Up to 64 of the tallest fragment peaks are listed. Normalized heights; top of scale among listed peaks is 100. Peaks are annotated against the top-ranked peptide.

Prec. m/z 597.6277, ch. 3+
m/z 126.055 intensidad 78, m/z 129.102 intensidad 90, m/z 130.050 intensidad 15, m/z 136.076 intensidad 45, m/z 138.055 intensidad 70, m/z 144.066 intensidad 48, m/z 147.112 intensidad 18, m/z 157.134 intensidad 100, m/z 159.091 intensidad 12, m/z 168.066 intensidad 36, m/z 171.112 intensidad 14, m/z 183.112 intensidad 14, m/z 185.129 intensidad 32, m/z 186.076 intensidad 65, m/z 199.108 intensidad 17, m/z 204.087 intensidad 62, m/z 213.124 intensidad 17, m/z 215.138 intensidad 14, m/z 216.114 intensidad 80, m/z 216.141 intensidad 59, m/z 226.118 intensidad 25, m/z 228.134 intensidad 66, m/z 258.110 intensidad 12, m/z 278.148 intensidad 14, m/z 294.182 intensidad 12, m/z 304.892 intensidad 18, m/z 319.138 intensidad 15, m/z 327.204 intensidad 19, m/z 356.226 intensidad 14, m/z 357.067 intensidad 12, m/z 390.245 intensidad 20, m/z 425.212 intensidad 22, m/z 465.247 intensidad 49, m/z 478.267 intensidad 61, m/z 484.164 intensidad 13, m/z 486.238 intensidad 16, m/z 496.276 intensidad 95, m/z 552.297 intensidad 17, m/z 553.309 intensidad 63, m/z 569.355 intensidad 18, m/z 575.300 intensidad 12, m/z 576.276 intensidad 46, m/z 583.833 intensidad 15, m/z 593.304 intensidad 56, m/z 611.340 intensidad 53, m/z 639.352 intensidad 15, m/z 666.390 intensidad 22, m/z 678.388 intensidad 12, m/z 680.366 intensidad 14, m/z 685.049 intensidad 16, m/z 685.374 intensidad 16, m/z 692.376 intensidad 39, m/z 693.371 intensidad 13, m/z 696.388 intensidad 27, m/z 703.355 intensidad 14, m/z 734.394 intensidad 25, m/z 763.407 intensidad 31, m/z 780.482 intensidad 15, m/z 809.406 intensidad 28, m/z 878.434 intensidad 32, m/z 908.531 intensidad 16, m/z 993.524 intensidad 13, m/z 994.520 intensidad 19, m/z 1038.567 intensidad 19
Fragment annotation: 129.102 -> y1-H2O; 147.112 -> y1; 228.134 -> b2; 294.182 -> y2; 327.204 -> b3; 465.247 -> y4; 576.276 -> y5-NH3; 593.304 -> y5; 692.376 -> y6; 763.407 -> y7; 878.434 -> y8
Putative peptide: INVQESGNADAVQGNFK
Chance of being right: 99%
Elemental formula: C75H119N23O28
Protein: Uncharacterized protein (HERILL_LOCUS5471, A0A7R8UKB6)
Species: Hermetia illucens
Order not fixed by the main ion series: I1-N2, Q4-A9, G14-N15

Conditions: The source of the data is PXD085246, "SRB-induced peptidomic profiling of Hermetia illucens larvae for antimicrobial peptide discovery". The sample under study is from Hermetia illucens. Which protease was used? None; the peptides were measured undigested. The spectra come from Q Exactive HF-X, and fragmentation was by HCD.